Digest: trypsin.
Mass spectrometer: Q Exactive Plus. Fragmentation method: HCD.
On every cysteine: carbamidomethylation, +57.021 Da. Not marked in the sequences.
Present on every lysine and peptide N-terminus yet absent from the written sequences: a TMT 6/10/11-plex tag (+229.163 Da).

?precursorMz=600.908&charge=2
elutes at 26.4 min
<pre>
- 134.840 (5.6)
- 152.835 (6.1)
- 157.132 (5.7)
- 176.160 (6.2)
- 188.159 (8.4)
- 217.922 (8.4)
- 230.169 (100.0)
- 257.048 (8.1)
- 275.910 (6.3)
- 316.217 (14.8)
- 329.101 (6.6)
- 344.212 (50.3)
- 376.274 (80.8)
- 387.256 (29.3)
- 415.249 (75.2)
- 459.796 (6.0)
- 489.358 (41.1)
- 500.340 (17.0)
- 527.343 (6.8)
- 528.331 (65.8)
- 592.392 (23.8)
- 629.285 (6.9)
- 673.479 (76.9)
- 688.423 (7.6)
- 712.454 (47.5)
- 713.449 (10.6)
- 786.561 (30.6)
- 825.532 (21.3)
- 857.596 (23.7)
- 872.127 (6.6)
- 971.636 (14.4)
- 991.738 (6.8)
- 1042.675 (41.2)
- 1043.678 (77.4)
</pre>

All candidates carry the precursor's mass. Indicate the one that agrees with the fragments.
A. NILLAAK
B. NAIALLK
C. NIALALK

NAIALLK (B). b and y ions matched to peaks: 5 for A, 10 for B and 8 for C.

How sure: 98%
Interpreted peaks:
- intact tag, 230.169
- y1, 376.274
- y4, 673.479
- b2, 415.249
- b3, 528.331
- b1, 344.212
- b5, 712.454
- y2, 489.358
- y5, 786.561
- a2, 387.256
- precursor-NH3 2+, 592.392
- y6, 857.596
- b6, 825.532
- a3, 500.340
- a1, 316.217